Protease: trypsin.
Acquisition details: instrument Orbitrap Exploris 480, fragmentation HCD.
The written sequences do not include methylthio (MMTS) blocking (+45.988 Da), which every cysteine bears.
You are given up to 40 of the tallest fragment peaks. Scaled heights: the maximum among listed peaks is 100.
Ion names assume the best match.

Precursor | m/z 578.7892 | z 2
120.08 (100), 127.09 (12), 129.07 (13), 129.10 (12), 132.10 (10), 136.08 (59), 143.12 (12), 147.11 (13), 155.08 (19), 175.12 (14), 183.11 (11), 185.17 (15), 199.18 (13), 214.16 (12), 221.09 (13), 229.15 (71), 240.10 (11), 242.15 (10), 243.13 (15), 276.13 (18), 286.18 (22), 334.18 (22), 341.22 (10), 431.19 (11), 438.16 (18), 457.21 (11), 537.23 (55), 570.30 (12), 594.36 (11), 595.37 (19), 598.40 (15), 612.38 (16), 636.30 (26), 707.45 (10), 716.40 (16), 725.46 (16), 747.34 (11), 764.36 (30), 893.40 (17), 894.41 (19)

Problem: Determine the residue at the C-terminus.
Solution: L/I, leucine or isoleucine.

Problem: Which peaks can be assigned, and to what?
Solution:
| m/z | ion |
|---|---|
| 120.08 | immonium F |
| 229.15 | y2 |
| 136.08 | immonium Y |
| 286.18 | y3 |
| 334.18 | b3 |
| 221.09 | b2 |
| 132.10 | y1 |

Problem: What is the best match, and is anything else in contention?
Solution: YGIFQFDGPL
Confidence in the match: 98%

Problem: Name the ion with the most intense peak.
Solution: The peak at m/z 120.08 is immonium F: the immonium ion of phenylalanine.